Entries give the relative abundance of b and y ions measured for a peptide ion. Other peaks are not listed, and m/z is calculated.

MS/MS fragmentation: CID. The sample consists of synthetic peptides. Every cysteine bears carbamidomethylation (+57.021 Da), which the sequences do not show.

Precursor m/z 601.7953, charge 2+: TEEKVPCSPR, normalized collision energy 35
- (616.287 100) [y5]
- (587.304 37) [b5]
- (715.356 25) [y6]
- (486.750 19) [y8²⁺]
- (488.235 12) [b4]
- (360.140 6) [b3]
- (843.451 6) [y7]
- (231.098 4) [b2]
- (972.493 4) [y8]
- (422.229 3) [y7²⁺]
- (551.271 2) [y9²⁺]
- (844.387 2) [b7]
- (358.181 1) [y6²⁺]
- (359.204 1) [y3]
- (519.234 1) [y4]

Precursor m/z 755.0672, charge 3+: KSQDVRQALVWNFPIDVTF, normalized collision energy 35
- (999.034 100) [b17²⁺]
- (1049.558 42) [b18²⁺]
- (786.918 34) [b13²⁺]
- (949.500 26) [b16²⁺]
- (563.322 23) [b10²⁺]
- (891.986 17) [b15²⁺]
- (691.366 12) [y6]
- (267.134 9) [y2]
- (713.383 9) [b12²⁺]
- (656.362 7) [b11²⁺]
- (513.788 5) [b9²⁺]
- (1138.557 5) [y9]
- (714.389 3) [b6]
- (838.435 3) [y7]
- (952.477 2) [y8]

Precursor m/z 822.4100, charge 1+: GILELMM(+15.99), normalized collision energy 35
- (657.364 100) [b6]
- (526.324 58) [b5]
- (652.304 27) [y5]
- (410.178 19) [y3]
- (297.094 17) [y2]
- (413.239 15) [b4]
- (539.220 15) [y4]
- (284.197 2) [b3]

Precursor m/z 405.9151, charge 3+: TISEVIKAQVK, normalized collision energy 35
- (501.303 100) [y9²⁺]
- (187.624 20) [y3²⁺]
- (215.139 7) [b2]
- (557.845 4) [y10²⁺]
- (386.234 1) [b7²⁺]
- (393.266 1) [y7²⁺]

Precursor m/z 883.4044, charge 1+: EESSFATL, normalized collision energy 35
- (651.262 100) [b6]
- (752.310 95) [b7]
- (580.225 35) [b5]
- (433.157 33) [b4]
- (625.319 23) [y6]
- (346.124 21) [b3]
- (304.187 12) [y3]
- (451.255 9) [y4]
- (538.287 7) [y5]
- (259.092 2) [b2]

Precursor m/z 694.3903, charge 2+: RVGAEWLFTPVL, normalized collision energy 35
- (1060.557 100) [b9]
- (328.223 46) [y3]
- (628.843 42) [b11²⁺]
- (959.510 38) [b8]
- (429.271 27) [y4]
- (812.441 17) [b7]
- (576.339 12) [y5]
- (579.309 10) [b10²⁺]
- (513.278 6) [b5]
- (530.782 6) [b9²⁺]
- (231.170 2) [y2]
- (875.503 2) [y7]
- (384.235 1) [b4]

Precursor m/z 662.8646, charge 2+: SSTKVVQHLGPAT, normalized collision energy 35
- (603.336 100) [b12²⁺]
- (602.351 42) [b6]
- (980.552 38) [b9]
- (490.780 34) [b9²⁺]
- (822.447 31) [y8]
- (595.320 27) [y6]
- (1037.574 24) [b10]
- (867.468 23) [b8]
- (525.309 22) [y10²⁺]
- (921.515 22) [y9]
- (575.833 21) [y11²⁺]
- (619.349 21) [y12²⁺]
- (503.282 19) [b5]
- (288.155 13) [y3]
- (723.378 13) [y7]
- (345.177 12) [y4]
- (458.261 10) [y5]
- (730.409 10) [b7]
- (519.291 9) [b10²⁺]
- (567.817 8) [b11²⁺]
- (301.679 7) [b6²⁺]
- (411.727 7) [y8²⁺]
- (404.214 4) [b4]
- (434.238 4) [b8²⁺]
- (298.164 3) [y6²⁺]
- (365.708 3) [b7²⁺]
- (1049.610 3) [y10]
- (362.193 2) [y7²⁺]
- (276.119 1) [b3]

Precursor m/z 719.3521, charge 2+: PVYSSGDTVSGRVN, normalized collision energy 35
- (653.325 100) [b13²⁺]
- (532.284 79) [y5]
- (1241.576 75) [y12]
- (1078.512 57) [y11]
- (904.448 56) [y9]
- (991.480 47) [y10]
- (603.791 36) [b12²⁺]
- (732.400 36) [y7]
- (621.291 28) [y12²⁺]
- (631.352 27) [y6]
- (445.252 22) [y4]
- (906.420 22) [b9]
- (706.304 20) [b7]
- (360.192 19) [b3]
- (847.427 18) [y8]
- (993.452 12) [b10]
- (447.224 11) [b4]
- (807.352 10) [b8]
- (1206.575 10) [b12]
- (534.256 8) [b5]
- (670.826 5) [y13²⁺]
- (388.230 4) [y3]
- (591.277 3) [b6]
- (1305.643 3) [b13]
- (1340.644 3) [y13]
- (496.244 2) [y10²⁺]
- (539.760 2) [y11²⁺]
- (1050.474 2) [b11]
- (232.129 1) [y2]

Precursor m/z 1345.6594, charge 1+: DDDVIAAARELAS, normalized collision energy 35
- (1000.579 100) [y10]
- (1115.605 87) [y11]
- (1230.632 65) [y12]
- (1240.617 24) [b12]
- (927.453 7) [b9]
- (1056.496 6) [b10]
- (1169.580 6) [b11]
- (901.510 4) [y9]
- (717.389 3) [y7]
- (788.426 3) [y8]
- (646.352 2) [y6]
- (700.315 2) [b7]
- (771.352 2) [b8]
- (575.315 1) [y5]
- (629.278 1) [b6]